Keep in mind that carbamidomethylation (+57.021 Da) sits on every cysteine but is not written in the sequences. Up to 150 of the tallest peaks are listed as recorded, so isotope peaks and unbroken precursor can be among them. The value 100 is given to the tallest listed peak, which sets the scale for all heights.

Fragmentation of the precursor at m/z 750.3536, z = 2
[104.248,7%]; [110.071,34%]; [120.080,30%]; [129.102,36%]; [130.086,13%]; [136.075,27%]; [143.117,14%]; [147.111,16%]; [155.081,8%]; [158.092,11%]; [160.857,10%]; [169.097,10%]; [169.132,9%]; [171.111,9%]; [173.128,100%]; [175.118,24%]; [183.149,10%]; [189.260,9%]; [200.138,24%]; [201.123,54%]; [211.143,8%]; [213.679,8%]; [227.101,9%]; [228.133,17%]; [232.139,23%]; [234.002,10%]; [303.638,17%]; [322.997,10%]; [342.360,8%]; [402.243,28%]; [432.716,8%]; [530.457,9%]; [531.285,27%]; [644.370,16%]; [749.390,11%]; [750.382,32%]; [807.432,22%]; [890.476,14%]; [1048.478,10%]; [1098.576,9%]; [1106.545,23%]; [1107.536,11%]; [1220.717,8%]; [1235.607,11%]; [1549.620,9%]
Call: SLESEM[Oxidation]YLEGLGR - 0.99
PTMs: oxidation on M6; Formula: C63H102N16O24S; Calculated mass: 1498.6974 Da; Matched intensity: 49%; Bond coverage: 7 of 12; Neutral mass: 1498.693 Da
Identified fragments: 136.075 [immonium Y], 143.117 [internal GL-CO], 158.092 [y1-NH3], 171.111 [internal GL], 173.128 [a2], 175.118 [y1], 201.123 [b2], 228.133 [internal GLG], 232.139 [y2], 402.243 [y4], 531.285 [y5], 644.370 [y6], 807.432 [y7], 1106.545 [y10-CH4SO]

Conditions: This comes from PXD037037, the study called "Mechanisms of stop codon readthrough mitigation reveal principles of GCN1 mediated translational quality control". The study covers Caenorhabditis elegans and Homo sapiens. The protease used was trypsin. Instrument: Q Exactive HF, HCD.